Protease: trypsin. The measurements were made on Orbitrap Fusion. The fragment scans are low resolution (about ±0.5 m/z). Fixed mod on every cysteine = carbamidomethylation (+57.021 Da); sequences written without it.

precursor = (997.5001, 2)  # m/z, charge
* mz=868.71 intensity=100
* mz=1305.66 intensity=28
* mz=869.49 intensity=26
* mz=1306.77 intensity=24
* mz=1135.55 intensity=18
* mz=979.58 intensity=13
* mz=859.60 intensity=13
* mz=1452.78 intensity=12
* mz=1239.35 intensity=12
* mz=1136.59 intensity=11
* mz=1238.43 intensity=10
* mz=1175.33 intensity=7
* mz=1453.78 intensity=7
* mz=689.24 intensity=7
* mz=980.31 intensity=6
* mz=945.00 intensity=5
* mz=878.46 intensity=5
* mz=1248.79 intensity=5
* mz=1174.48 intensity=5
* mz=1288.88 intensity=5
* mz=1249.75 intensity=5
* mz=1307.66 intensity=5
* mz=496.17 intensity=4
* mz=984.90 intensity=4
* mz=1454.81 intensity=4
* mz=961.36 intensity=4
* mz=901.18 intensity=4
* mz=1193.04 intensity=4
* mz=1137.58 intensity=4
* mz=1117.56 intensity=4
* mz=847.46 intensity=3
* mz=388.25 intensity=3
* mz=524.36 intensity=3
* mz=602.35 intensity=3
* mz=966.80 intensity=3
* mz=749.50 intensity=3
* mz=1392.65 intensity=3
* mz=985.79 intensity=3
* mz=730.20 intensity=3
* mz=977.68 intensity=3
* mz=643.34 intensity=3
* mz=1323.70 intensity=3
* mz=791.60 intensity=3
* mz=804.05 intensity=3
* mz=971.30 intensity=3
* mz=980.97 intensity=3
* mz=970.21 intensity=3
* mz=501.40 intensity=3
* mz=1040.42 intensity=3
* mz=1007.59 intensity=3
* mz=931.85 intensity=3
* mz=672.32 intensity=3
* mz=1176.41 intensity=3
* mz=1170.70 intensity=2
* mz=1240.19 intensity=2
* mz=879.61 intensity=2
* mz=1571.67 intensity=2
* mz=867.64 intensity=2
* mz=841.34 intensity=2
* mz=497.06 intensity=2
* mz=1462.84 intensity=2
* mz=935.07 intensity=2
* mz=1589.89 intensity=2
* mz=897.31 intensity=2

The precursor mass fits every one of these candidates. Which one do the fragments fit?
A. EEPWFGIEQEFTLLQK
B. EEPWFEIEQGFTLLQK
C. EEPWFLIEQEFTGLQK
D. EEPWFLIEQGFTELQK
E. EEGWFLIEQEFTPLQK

Pick A, EEPWFGIEQEFTLLQK.

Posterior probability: 99%
Fragment assignments: 388.25 is y3, 501.40 is y4, 602.35 is y5, 749.50 is y6, 878.46 is y7, 1135.55 is y9, 1248.79 is y10, 1305.66 is y11, 1452.78 is y12, 868.71 is y14^2+, 689.24 is b5, 1392.65 is b11, 1117.56 is y9-H2O, 859.60 is y14-H2O^2+, 841.34 is b7-H2O, 879.61 is y7 13C, 1136.59 is y9 13C, 1249.75 is y10 13C, 1306.77 is y11 13C, 1453.78 is y12 13C